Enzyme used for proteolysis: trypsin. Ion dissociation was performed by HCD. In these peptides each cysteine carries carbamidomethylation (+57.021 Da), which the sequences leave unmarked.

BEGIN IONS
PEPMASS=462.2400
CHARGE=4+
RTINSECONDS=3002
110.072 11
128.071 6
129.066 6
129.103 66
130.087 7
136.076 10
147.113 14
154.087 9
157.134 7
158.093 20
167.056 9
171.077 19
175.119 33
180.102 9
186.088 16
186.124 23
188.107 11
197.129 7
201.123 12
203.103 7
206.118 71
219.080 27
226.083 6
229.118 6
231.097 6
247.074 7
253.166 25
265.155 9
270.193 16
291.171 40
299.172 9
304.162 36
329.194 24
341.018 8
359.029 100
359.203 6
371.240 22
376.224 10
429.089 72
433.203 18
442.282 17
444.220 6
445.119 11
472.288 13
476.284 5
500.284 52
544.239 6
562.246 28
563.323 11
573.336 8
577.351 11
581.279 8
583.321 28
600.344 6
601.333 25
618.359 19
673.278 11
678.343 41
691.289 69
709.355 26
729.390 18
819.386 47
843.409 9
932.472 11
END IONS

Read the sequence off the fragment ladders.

Precursor m/z = 462.2400, charge = 4+, neutral mass = 1844.931 Da.

y ions: C-terminus first, starting mass water plus a proton (19.018):
y1 175.119: +156.101 = R
y2 304.162: +129.043 = E
y3 433.203: +129.041 = E
y4 562.246: +129.043 = E
y5 691.289: +129.043 = E
y6 819.386: +128.097 = K
y7 932.472: +113.086 = L/I
From the last y ion up to MH+: 913.47 = unidentified residues

b ions read from the N-terminal end; the starting point is a proton (1.007):
b2 270.193: +269.186 = a gap (could be L/I + R, in either order)
b3 371.240: +101.047 = T
b4 500.284: +129.044 = E
b5 601.333: +101.049 = T
b6 729.390: +128.057 = Q

b 729.390 plus y 932.472 differs from the neutral mass plus two protons by 185.08 = a gap (could be A + N, or G + Q, in either order)

Partial sequence: {269.186}TETQ{185.08}LKEEEER. Mass does not tell L from I, so L stands for either.

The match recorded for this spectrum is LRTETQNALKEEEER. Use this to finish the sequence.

Gap 269.186 -> LR (269.185)
Gap 185.08 -> NA (185.080)
Its calculated mass is 1844.923 Da, and the precursor gives 1844.931.

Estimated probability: 0.99
Explained peaks: 158.093: y1-NH3 | 175.119: y1 | 186.124: b3 2+ | 253.166: b2-NH3 | 270.193: b2 | 299.172: int NAL | 304.162: y2 | 371.240: b3 | 433.203: y3 | 472.288: a4 | 500.284: b4 | 544.239: y4-H2O | 562.246: y4 | 573.336: a5 | 583.321: b5-H2O | 601.333: b5 | 673.278: y5-H2O | 691.289: y5 | 729.390: b6 | 819.386: y6 | 932.472: y7